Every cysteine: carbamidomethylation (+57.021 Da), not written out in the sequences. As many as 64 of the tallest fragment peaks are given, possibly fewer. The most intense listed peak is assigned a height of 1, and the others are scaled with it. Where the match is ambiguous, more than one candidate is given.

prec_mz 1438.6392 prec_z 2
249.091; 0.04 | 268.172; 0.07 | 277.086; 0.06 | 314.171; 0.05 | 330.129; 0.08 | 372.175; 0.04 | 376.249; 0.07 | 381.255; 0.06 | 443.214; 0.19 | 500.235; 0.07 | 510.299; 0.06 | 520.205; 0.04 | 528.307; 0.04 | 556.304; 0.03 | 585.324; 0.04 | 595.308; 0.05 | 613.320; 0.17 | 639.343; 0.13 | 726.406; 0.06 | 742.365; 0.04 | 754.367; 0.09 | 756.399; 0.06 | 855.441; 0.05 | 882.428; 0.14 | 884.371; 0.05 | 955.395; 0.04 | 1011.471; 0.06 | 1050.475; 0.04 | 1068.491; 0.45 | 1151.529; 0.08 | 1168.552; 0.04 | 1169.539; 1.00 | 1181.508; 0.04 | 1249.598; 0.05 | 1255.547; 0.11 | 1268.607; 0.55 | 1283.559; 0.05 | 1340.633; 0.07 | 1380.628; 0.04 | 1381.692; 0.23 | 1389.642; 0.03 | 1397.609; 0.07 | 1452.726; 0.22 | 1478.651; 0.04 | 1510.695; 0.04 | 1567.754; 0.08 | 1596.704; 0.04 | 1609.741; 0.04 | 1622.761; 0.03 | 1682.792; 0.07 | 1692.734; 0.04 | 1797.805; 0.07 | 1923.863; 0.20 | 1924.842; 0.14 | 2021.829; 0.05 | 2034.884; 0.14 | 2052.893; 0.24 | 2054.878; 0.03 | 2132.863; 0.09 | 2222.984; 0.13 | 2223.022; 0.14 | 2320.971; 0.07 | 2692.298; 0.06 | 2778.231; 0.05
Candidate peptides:
#1 IAEEIGIEGS(ph)DDDALVTGEQDEELSR(+6) (prob. 99%)
Mods: phosphorylation on S10 and a heavy SILAC label on R26 | Monoisotopic mass: 2875.2591 Da | Intensity explained: 76% | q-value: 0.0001 | From protein: PAX3- and PAX7-binding protein 1 (PAXBP1, Q9Y5B6) | Residues: 286-311 | Species: Homo sapiens | Precursor neutral mass: 2875.264 Da
Assignments:
mz,ion
268.17,y2
381.26,y3
510.30,y4
639.34,y5
754.37,y6
882.43,y7
1011.47,y8
1068.49,y9
1169.54,y10
1268.61,y11
1381.69,y12
1452.73,y13
1567.75,y14
1682.79,y15
1797.81,y16
2021.83,y18
2320.97,y21
314.17,b3
443.21,b4
613.32,b6
726.41,b7
855.44,b8
1050.48,y9-H2O
1151.53,y10-H2O
1923.86,y18-H3PO4
2052.89,y19-H3PO4
2132.86,y19-H2O
2222.98,y21-H3PO4
1168.55,y22-H3PO4++
595.31,b6-H2O
1397.61,b14-H3PO4
1510.70,b15-H3PO4
585.32,a6
1389.64,prec-H3PO4++
330.13,internal-AEE
372.18,internal-EEI

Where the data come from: Source species: Homo sapiens. Peptides were generated by digestion with trypsin. MS instrument: Q Exactive HF-X. Peaks come from MaxQuant's processed lists, in which most multiply charged fragments are given as 1+.